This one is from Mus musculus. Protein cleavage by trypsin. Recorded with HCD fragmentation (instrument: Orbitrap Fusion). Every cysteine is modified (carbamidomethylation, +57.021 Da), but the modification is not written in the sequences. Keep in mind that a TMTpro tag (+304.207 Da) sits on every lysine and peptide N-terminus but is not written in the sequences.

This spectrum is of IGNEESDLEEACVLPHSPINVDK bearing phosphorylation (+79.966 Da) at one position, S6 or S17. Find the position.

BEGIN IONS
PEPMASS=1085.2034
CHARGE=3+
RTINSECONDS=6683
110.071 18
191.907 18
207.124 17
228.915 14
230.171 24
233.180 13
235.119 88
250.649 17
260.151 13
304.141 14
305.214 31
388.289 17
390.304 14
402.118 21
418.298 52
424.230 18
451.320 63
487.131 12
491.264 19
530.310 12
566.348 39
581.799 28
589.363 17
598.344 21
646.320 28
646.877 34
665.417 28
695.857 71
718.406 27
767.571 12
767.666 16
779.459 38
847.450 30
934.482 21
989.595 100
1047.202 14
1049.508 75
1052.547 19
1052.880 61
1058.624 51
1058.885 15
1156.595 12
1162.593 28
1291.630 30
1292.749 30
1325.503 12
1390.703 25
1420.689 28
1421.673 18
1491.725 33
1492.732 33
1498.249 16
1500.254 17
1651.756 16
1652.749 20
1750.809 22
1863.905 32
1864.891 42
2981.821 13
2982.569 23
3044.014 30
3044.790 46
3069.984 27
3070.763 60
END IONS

The site of modification is S17; the peptide is IGNEESDLEEACVLPHS[Phospho]PINVDK. The fragment evidence, y9++ at 695.857, b7 at 1049.508 and b11 at 1491.725, agrees with S17 but not with S6.

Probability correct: 0.99
Annotation: 451.320: y1 | 566.348: y2 | 665.417: y3 | 779.459: y4 | 989.595: y6 | 1156.595: y7 | 1390.703: y9 | 695.857: y9++ | 418.298: b1 | 589.363: b3 | 718.406: b4 | 847.450: b5 | 934.482: b6 | 1049.508: b7 | 1162.593: b8 | 1291.630: b9 | 1420.689: b10 | 1491.725: b11 | 1651.756: b12 | 1750.809: b13 | 1863.905: b14 | 1058.624: y7-H3PO4 | 598.344: y8-H3PO4++ | 390.304: a1 | 1052.547: p-H3PO4+++ | 207.124: internal PH-CO | 235.119: internal PH | 402.118: internal PHS[Phospho] | 110.071: immonium H | 305.214: whole tag | 1052.880: p-H3PO4+++ isotope | 1492.732: b11 isotope | 1652.749: b12 isotope